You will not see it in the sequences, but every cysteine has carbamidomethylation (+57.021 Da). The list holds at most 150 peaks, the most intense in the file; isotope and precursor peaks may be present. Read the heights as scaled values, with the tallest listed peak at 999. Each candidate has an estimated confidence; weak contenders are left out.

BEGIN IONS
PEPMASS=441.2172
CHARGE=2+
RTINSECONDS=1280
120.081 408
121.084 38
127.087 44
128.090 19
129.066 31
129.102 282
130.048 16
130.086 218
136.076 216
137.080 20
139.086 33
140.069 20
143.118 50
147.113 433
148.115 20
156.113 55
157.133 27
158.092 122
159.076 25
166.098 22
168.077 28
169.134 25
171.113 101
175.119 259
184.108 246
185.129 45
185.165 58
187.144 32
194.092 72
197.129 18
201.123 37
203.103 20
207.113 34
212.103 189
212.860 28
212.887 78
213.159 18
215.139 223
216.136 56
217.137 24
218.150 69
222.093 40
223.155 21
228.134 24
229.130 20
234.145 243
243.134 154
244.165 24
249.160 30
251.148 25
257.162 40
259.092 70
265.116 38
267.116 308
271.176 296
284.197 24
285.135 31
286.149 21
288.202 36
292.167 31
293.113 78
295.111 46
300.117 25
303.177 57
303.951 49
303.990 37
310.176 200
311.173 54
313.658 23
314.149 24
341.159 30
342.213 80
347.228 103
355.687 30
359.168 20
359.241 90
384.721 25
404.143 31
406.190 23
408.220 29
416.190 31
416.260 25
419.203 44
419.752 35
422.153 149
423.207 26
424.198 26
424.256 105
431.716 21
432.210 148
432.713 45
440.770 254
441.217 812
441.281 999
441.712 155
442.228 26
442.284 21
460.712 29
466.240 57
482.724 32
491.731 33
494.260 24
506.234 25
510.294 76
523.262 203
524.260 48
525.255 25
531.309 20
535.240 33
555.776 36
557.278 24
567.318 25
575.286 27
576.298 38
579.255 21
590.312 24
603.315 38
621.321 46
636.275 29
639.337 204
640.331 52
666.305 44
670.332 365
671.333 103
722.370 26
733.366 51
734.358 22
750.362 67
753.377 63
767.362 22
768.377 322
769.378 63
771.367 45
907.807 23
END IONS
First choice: QT(-18.01)FGYGAR [0.90]
Modified residues: dehydration on T2 | Monoisotopic mass: 880.4192 Da | Cleavages seen: 6 of 7 | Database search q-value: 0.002 | Protein: Activator of 90 kDa heat shock protein ATPase homolog 1 (AHSA1, O95433) | Residues: 329-336 | Observed mass: 880.420 Da | Residues the ladder does not order: Q1-T2
Explained peaks:
441.217 precursor^2
120.081 immonium F
670.332 y6
175.119 y1
184.108 a2
136.076 immonium Y
523.262 y5
212.103 b2
432.210 precursor-18^2
158.092 y1-17
671.333 y6 iso1
194.092 b2-18
466.240 y4
303.177 y3
432.713 precursor-18^2 iso1
121.084 immonium F iso1
416.190 b4
341.159 b3-18
636.275 b6
506.234 y5-17
286.149 y3-17
579.255 b5
229.130 y2-17
359.168 b3
137.080 immonium Y iso1

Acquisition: Species: Homo sapiens. The sample: run type: blank. Digested with trypsin. Instrument = Q Exactive HF; fragmentation = HCD.